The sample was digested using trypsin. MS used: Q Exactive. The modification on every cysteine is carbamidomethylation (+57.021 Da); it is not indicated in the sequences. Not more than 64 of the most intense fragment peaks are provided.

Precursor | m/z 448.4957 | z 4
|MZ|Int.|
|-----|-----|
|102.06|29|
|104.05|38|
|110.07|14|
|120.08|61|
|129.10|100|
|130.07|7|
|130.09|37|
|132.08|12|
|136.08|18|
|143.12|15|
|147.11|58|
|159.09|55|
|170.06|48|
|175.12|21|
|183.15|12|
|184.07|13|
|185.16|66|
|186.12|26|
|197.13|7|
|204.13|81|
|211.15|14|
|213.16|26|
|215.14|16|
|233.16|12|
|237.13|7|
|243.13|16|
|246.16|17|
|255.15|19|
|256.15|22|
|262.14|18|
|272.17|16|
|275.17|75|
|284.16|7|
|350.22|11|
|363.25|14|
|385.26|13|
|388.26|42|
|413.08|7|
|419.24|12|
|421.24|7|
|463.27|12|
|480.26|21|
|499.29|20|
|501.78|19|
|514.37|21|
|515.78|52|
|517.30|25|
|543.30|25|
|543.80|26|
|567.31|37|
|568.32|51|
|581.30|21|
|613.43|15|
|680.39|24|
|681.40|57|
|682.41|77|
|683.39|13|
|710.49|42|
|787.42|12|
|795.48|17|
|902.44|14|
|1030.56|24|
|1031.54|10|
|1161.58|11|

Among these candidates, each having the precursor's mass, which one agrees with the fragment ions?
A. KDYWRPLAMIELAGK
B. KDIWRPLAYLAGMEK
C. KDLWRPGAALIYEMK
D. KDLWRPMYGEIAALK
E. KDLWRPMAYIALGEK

A, peptide KDYWRPLAMIELAGK. Matching b and y ions: 10 for A, 2 for B, 2 for C, 2 for D and 5 for E.

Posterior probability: 0.99
Peak annotations: 147.11 -> y1; 204.13 -> y2; 275.17 -> y3; 388.26 -> y4; 517.30 -> y5; 480.26 -> b7++; 1030.56 -> b8; 515.78 -> b8++; 1161.58 -> b9; 581.30 -> b9++; 129.10 -> y1-H2O; 130.09 -> y1-NH3; 186.12 -> y2-H2O; 499.29 -> y5-H2O; 102.06 -> imm(E); 104.05 -> imm(M); 136.08 -> imm(Y); 159.09 -> imm(W)